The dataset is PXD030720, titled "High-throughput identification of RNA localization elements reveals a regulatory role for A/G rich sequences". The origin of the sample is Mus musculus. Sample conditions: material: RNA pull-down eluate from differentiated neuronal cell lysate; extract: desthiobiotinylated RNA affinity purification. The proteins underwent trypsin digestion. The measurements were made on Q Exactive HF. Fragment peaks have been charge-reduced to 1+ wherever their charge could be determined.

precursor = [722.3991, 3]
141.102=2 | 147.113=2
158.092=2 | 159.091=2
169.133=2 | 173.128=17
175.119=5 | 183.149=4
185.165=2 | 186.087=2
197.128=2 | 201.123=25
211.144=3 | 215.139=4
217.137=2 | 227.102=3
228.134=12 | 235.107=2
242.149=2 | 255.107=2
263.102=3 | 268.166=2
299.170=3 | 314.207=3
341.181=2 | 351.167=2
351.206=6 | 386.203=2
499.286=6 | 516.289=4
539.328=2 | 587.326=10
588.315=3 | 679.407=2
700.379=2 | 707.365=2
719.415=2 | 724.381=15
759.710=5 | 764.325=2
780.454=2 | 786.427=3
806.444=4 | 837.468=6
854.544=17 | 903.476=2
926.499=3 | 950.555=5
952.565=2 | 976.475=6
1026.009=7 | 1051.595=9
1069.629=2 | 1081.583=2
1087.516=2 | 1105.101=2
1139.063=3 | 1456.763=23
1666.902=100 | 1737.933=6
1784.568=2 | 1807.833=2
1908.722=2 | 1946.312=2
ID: SLLNAPLGSGGFTLLHAAAAAGR
Certainty: high
Mods: none; Formula: C96H157N29O28; Calculated monoisotopic mass: 2164.1753 Da; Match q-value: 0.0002; Precursor neutral mass: 2164.175 Da; Residues the ladder does not order: S1-L2, P6-L7, S9-F12, A18-G22
Peak labels:
141.102=2 = ? | 147.113=2 = ?
158.092=2 = y1-NH3 | 159.091=2 = ?
169.133=2 = ? | 173.128=17 = a2
175.119=5 = y1 | 183.149=4 = int PL-CO
185.165=2 = ? | 186.087=2 = int NA
197.128=2 = int TL-H2O | 201.123=25 = b2
211.144=3 = int PL | 215.139=4 = int TL
217.137=2 = ? | 227.102=3 = ?
228.134=12 = int LN | 235.107=2 = ?
242.149=2 = ? | 255.107=2 = ?
263.102=3 = ? | 268.166=2 = int PLG
299.170=3 = int LNA | 314.207=3 = b3
341.181=2 = ? | 351.167=2 = ?
351.206=6 = ? | 386.203=2 = ?
499.286=6 = b5 | 516.289=4 = y6
539.328=2 = ? | 587.326=10 = y7
588.315=3 = ? | 679.407=2 = ?
700.379=2 = y15(2+) | 707.365=2 = y8-NH3
719.415=2 = ? | 724.381=15 = y8
759.710=5 = ? | 764.325=2 = ?
780.454=2 = ? | 786.427=3 = ?
806.444=4 = ? | 837.468=6 = y9
854.544=17 = ? | 903.476=2 = ?
926.499=3 = y20(2+) | 950.555=5 = y10
952.565=2 = ? | 976.475=6 = ?
1026.009=7 = ? | 1051.595=9 = y11
1069.629=2 = ? | 1081.583=2 = ?
1087.516=2 = ? | 1105.101=2 = ?
1139.063=3 = ? | 1456.763=23 = y16
1666.902=100 = y18 | 1737.933=6 = y19
1784.568=2 = ? | 1807.833=2 = ?
1908.722=2 = ? | 1946.312=2 = ?